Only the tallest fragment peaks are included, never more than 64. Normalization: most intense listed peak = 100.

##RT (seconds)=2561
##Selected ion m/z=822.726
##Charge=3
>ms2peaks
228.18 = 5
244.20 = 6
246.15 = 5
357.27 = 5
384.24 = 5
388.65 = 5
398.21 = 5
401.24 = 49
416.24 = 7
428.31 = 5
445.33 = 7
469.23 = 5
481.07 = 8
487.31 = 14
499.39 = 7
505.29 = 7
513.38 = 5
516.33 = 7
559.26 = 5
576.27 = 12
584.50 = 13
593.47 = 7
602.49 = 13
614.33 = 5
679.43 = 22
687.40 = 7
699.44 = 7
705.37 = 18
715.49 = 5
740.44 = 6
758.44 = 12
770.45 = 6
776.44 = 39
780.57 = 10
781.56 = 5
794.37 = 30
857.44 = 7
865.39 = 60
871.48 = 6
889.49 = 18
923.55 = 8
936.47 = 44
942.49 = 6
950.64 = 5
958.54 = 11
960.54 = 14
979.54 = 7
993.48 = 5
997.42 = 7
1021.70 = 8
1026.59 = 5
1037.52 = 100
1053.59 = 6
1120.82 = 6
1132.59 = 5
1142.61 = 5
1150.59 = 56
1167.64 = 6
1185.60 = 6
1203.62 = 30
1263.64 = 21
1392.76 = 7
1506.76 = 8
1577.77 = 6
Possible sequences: {"(cam)-STTSAAEALANELITAADYDPER": 0.70}
Matched peaks: y3 +PER (401.24); y4 +D (516.33); y5 +Y (679.43); y6 +D (794.37); y7 +A (865.39); y8 +A (936.47); y9 +T (1037.52); y10 +I (1150.59); y11 +L (1263.64); y12 +E (1392.76); y13 +N (1506.76); y14 +A (1577.77); b2 +(cam)-ST (246.15); b5 +TSA (505.29); b6 +A (576.27); b7 +E (705.37); b8 +A (776.44); b9 +L (889.49); b10 +A (960.54); b12 +NE (1203.62); b12++ (602.49); b14++ +LI (715.49); y3-NH3 (384.24); y10-H2O (1132.59); y14-H2O++ (780.57); b2-H2O (228.18); b4-H2O (416.24); b5-H2O (487.31); b7-H2O (687.40); b8-H2O (758.44); b9-H2O (871.48); b10-H2O (942.49); b12-H2O (1185.60); b12-H2O++ (593.47)

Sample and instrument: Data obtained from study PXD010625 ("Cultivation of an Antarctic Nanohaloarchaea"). Sample conditions: run type: fraction series; organism: Candidatus Nanohaloarchaeum antarcticus with Halorubrum lacusprofundi (enrichment co-culture); material: cells (whole cell protein extract); extract: SDS-PAGE gel slice, in-gel trypsin digest; fraction: gel slice below 52 kDa. Digestion protease: trypsin. Instrument of acquisition: Orbitrap Fusion Lumos. Fragment m/z values are accurate only to about 0.5.